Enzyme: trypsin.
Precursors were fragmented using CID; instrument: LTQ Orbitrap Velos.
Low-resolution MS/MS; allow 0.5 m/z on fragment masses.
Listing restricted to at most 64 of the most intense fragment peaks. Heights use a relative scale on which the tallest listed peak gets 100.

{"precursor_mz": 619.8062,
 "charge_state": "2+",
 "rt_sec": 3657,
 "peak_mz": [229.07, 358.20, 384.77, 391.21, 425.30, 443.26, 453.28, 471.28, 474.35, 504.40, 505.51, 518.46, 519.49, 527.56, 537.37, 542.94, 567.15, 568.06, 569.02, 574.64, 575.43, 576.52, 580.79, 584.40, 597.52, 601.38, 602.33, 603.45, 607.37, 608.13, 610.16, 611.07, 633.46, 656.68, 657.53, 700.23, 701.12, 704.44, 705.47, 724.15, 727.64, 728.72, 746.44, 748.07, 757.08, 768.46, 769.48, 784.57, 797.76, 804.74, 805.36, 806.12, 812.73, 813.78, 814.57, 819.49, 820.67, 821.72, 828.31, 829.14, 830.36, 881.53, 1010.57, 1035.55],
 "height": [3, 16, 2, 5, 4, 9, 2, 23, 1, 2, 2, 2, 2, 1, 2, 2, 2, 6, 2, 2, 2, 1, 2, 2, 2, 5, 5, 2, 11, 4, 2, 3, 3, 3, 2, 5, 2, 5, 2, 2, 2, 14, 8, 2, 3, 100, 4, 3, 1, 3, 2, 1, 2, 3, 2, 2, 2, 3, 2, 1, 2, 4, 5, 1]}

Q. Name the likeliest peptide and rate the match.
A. IDEIPFDFSR (near certain)

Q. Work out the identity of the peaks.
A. {"229.07": "b2", "358.20": "b3", "384.77": "y6 2+", "391.21": "y3-H2O", "443.26": "a4", "471.28": "b4", "768.46": "y6", "769.48": "y6 13C", "881.53": "y7", "1010.57": "y8"}

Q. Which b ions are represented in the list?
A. b2, b3 and b4.

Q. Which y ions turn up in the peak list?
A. y6, y7 and y8.

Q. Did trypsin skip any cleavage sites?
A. There are none.

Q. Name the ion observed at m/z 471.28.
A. The m/z 471.28 peak is b4, meaning the first 4 residues (IDEI), charge 1+.